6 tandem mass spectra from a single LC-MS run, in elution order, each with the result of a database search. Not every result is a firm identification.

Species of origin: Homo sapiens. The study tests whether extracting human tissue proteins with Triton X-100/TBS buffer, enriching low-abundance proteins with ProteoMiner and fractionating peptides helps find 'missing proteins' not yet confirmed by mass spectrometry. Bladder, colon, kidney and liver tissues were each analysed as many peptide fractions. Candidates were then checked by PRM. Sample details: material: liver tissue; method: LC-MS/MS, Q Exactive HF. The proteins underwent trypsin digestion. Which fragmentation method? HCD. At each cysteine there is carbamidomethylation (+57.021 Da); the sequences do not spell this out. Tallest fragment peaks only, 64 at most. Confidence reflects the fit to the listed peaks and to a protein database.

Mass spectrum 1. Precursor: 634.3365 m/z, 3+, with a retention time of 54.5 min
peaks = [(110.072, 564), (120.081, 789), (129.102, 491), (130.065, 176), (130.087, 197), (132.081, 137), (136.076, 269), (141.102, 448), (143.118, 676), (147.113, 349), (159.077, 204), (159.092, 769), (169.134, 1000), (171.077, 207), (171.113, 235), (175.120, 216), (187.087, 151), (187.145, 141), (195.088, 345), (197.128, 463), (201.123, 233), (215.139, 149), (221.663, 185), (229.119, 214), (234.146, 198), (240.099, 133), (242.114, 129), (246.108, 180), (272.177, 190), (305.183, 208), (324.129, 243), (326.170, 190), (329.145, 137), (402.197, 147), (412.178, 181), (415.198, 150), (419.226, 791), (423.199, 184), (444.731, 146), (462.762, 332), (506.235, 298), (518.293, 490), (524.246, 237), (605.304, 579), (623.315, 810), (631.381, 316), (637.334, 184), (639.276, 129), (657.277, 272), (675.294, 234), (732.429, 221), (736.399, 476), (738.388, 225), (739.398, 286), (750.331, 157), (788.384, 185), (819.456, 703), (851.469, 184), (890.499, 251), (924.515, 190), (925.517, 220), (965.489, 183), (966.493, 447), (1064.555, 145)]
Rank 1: GHEVTVLTSSASTLVNASK, probability 99%
Modifications: none | Share of listed intensity explained: 43% | Order taken from the database: G1-H2
Assigned peaks: [(147.113, "y1"), (234.146, "y2"), (305.183, "y3"), (419.226, "y4"), (518.293, "y5"), (631.381, "y6"), (732.429, "y7"), (819.456, "y8"), (890.499, "y9"), (1064.555, "y11"), (195.088, "b2"), (324.129, "b3"), (423.199, "b4"), (524.246, "b5"), (623.315, "b6"), (736.399, "b7"), (129.102, "y1-18"), (130.087, "y1-17"), (402.197, "y4-17"), (506.235, "b5-18"), (605.304, "b6-18"), (246.108, "int. SSA"), (110.072, "Imm-H")]

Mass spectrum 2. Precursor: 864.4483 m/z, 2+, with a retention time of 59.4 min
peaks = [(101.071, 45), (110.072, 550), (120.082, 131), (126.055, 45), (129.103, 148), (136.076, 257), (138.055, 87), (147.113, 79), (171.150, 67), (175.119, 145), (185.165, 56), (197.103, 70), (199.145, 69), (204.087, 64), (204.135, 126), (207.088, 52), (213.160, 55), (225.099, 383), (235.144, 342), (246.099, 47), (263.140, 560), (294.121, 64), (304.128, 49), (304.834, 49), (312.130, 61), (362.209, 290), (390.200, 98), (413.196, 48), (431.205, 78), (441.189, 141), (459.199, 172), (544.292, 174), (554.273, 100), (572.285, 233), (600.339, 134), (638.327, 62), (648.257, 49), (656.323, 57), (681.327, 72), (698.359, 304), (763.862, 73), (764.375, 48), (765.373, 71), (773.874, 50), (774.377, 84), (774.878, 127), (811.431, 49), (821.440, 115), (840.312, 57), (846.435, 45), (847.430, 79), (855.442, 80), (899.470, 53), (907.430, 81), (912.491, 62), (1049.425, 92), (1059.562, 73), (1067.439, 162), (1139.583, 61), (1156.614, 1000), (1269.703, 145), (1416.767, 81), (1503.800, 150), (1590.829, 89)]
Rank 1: HSSFLPFTIPHSTTR, probability 99%
Modifications: none | Share of listed intensity explained: 56% | Order taken from the database: T8-I9, P10-T14
Assigned peaks: [(175.119, "y1"), (698.359, "y6"), (912.491, "y8"), (1059.562, "y9"), (1156.614, "y10"), (1269.703, "y11"), (1416.767, "y12"), (1503.800, "y13"), (1590.829, "y14"), (225.099, "b2"), (312.130, "b3"), (459.199, "b4"), (572.285, "b5"), (681.327, "y6-17"), (1139.583, "y10-17"), (207.088, "b2-18"), (294.121, "b3-18"), (441.189, "b4-18"), (554.273, "b5-18"), (197.103, "a2"), (431.205, "a4"), (544.292, "a5"), (855.442, "parent-18(2+)"), (362.209, "int. FTI"), (110.072, "Imm-H"), (120.082, "Imm-F")]

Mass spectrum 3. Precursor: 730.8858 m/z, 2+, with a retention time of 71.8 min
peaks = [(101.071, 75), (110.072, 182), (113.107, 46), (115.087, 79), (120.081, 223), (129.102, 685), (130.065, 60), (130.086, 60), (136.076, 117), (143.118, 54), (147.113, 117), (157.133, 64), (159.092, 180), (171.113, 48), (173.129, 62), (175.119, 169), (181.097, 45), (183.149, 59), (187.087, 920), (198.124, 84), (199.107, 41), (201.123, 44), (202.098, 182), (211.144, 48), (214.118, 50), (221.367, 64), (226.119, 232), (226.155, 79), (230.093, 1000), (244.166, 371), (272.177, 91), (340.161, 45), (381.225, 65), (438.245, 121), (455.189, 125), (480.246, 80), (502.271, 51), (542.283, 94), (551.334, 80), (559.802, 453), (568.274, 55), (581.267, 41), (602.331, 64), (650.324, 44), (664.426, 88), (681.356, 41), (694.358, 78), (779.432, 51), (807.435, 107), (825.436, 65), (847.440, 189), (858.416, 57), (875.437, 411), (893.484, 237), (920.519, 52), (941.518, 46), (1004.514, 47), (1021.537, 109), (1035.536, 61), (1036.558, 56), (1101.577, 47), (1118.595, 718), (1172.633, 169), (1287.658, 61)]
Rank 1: (+43.01)-WIPQNDLLGHPK, probability 70% / (+43.01)-WLPQNDLLGHPK, probability 25%
Assigned peaks, assuming the first: [(147.113, "y1"), (244.166, "y2"), (381.225, "y3"), (438.245, "y4"), (551.334, "y5"), (893.484, "y8"), (1021.537, "y9"), (1118.595, "y10"), (559.802, "y10(2+)"), (230.093, "b1"), (129.102, "y1-18"), (130.086, "y1-17"), (226.155, "y2-18"), (1004.514, "y9-17"), (502.271, "y9-18(2+)"), (1101.577, "y10-17"), (202.098, "a1"), (143.118, "int. LG-28"), (171.113, "int. LG"), (183.149, "int. IP-28"), (198.124, "int. PQ-28"), (211.144, "int. IP"), (226.119, "int. PQ"), (340.161, "int. PQN"), (455.189, "int. PQND"), (568.274, "int. PQNDL"), (681.356, "int. PQNDLL"), (101.071, "Imm-Q"), (110.072, "Imm-H"), (159.092, "Imm-W")]

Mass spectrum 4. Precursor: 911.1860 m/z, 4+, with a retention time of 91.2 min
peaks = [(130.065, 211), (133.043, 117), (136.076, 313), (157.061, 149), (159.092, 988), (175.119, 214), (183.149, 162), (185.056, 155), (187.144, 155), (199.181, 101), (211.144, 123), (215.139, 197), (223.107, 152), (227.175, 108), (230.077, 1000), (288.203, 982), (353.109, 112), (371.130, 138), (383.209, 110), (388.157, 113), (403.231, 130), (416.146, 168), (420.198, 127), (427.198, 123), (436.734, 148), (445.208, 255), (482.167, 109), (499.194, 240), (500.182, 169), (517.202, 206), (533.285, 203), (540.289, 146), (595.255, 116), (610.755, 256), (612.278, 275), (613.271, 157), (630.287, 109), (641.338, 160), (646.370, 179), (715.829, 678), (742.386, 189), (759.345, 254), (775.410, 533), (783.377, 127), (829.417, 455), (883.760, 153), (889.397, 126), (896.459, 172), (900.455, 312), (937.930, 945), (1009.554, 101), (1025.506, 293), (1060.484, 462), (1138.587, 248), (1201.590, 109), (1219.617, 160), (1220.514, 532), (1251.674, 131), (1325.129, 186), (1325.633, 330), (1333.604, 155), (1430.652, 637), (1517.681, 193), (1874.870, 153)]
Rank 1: NN(+0.98)WTLLSYPGAGHLIEPPYSPLCCASTTHDLR, probability 75% / N(+0.98)NWTLLSYPGAGHLIEPPYSPLCCASTTHDLR, probability 20%
Assigned peaks, assuming the first: [(175.119, "y1"), (288.203, "y2"), (403.231, "y3"), (540.289, "y4"), (641.338, "y5"), (742.386, "y6"), (829.417, "y7"), (900.455, "y8"), (1060.484, "y9"), (1220.514, "y10"), (610.755, "y10(2+)"), (1333.604, "y11"), (445.208, "y11(3+)"), (1430.652, "y12"), (715.829, "y12(2+)"), (1517.681, "y13"), (759.345, "y13(2+)"), (889.397, "y15(2+)"), (1874.870, "y16"), (937.930, "y16(2+)"), (1325.129, "y24(2+)"), (883.760, "y24(3+)"), (230.077, "b2"), (517.202, "b4"), (630.287, "b5"), (499.194, "b4-18"), (500.182, "b4-17"), (612.278, "b5-18"), (388.157, "a3"), (183.149, "int. PL-28"), (187.144, "int. TL-28"), (199.181, "int. LL-28"), (211.144, "int. PL"), (215.139, "int. TL"), (227.175, "int. LL"), (420.198, "int. PGAGH"), (533.285, "int. PGAGHL"), (133.043, "Imm-C(cam)"), (136.076, "Imm-Y"), (159.092, "Imm-W"), (1325.633, "y24(2+) iso1")]

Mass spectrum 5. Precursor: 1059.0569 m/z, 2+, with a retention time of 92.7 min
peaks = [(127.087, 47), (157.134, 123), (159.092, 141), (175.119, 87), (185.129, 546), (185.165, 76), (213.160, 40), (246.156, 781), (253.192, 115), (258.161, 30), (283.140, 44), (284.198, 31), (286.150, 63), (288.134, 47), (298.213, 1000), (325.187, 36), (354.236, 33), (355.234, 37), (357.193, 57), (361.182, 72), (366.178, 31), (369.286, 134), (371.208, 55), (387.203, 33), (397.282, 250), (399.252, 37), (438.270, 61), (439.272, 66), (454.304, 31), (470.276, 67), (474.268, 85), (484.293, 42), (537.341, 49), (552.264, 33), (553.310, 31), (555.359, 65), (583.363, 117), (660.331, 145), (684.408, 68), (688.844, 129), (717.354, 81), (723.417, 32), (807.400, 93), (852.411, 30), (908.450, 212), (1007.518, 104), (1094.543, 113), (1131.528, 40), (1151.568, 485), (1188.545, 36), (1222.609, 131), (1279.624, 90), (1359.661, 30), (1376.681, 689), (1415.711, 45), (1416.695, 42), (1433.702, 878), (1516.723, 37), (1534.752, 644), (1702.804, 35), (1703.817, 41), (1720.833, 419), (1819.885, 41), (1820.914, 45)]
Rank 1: ALLVWTGPGAGSVTFGELDAR, probability 99%
Modifications: none | Share of listed intensity explained: 86% | Order taken from the database: A1-L2, G16-E17
Assigned peaks: [(175.119, "y1"), (246.156, "y2"), (361.182, "y3"), (474.268, "y4"), (660.331, "y6"), (807.400, "y7"), (908.450, "y8"), (1007.518, "y9"), (1094.543, "y10"), (1151.568, "y11"), (1222.609, "y12"), (1279.624, "y13"), (1376.681, "y14"), (688.844, "y14(2+)"), (1433.702, "y15"), (717.354, "y15(2+)"), (1534.752, "y16"), (1720.833, "y17"), (1819.885, "y18"), (185.129, "b2"), (298.213, "b3"), (397.282, "b4"), (583.363, "b5"), (684.408, "b6"), (1359.661, "y14-17"), (1703.817, "y17-17"), (852.411, "y17-17(2+)"), (723.417, "b7-18"), (157.134, "a2"), (369.286, "a4"), (185.165, "int. LV-28"), (213.160, "int. LV"), (283.140, "int. GPGA"), (288.134, "int. WT"), (387.203, "int. VWT"), (159.092, "Imm-W")]

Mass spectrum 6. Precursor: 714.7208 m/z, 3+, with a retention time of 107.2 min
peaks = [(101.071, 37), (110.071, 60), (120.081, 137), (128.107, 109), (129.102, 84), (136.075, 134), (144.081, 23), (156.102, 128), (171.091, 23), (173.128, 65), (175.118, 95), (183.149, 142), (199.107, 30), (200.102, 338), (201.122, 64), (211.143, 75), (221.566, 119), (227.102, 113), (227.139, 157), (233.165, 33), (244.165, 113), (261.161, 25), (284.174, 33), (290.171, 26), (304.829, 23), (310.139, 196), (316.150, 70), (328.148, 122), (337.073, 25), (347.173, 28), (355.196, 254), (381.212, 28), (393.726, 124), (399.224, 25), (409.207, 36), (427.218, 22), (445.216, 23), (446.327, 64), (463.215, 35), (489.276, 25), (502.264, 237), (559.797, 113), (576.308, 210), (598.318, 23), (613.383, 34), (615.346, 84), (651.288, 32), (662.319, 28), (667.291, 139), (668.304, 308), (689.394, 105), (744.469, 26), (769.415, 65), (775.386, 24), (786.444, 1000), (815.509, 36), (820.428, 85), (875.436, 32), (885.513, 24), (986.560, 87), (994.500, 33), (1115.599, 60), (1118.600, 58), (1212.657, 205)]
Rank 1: (+42.01)-IAQFLSDIPETVPLSTVNR, probability 99%
Modifications: acetylation on the N-terminus | Share of listed intensity explained: 72% | Order taken from the database: S6-I8, T16-N18
Assigned peaks: [(175.118, "y1"), (489.276, "y4"), (576.308, "y5"), (689.394, "y6"), (786.444, "y7"), (393.726, "y7(2+)"), (885.513, "y8"), (986.560, "y9"), (1115.599, "y10"), (1212.657, "y11"), (156.102, "b1"), (227.139, "b2"), (355.196, "b3"), (502.264, "b4"), (615.346, "b5"), (769.415, "y7-17"), (598.318, "b5-17"), (128.107, "a1"), (173.128, "int. LS-28"), (183.149, "int. IP-28"), (199.107, "int. PE-28"), (200.102, "int. AQ"), (201.122, "int. LS"), (211.143, "int. IP"), (227.102, "int. PE"), (233.165, "int. FL-28"), (261.161, "int. FL"), (310.139, "int. PET-18"), (316.150, "int. LSD"), (328.148, "int. PET"), (347.173, "int. AQF"), (399.224, "int. PLST"), (427.218, "int. PETV"), (463.215, "int. FLSD"), (101.071, "Imm-Q"), (120.081, "Imm-F")]